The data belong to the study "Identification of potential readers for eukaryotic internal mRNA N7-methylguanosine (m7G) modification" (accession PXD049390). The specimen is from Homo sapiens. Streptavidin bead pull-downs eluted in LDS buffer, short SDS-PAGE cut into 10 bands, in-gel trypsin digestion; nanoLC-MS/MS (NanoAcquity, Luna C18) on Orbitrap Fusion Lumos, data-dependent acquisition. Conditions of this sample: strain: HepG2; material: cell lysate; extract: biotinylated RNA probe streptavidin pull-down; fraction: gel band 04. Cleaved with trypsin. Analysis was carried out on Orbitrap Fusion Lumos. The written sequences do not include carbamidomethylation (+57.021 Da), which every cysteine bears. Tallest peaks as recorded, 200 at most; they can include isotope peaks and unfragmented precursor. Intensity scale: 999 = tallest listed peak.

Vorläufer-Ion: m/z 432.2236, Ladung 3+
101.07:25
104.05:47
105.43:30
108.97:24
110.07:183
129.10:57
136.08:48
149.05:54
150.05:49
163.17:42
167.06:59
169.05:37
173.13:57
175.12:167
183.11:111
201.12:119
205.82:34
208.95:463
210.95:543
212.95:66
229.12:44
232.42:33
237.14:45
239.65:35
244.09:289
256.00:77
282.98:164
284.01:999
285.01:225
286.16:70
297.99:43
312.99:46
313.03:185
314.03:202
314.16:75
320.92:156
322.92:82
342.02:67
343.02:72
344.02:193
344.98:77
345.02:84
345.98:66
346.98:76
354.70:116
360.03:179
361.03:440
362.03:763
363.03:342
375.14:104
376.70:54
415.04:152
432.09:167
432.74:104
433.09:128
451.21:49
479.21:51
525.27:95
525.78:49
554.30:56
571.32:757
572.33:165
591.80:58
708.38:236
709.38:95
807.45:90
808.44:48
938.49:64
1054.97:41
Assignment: LDQMVHPVAER, near certain
Chemical formula: C55H91N17O17S; Monoisotopic mass: 1293.6500 Da; Error: -0.8 ppm; Intensity explained: 23%; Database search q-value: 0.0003; Protein's organism: Homo sapiens; Precursor neutral mass: 1293.649 Da; Order not shown by the fragments: L1-D2, P7-E10
Identified fragments:
y(1) 175.12
y(5) 571.32
y(5)++ 286.16
y(6) 708.38
y(6)++ 354.70
y(7) 807.45
y(8) 938.49
b(2) 229.12
y(5)-NH3 554.30
a(2) 201.12
internal-DQM 375.14
immonium Q 101.07
immonium M 104.05
immonium H 110.07
y(5) iso1 572.33
y(6) iso1 709.38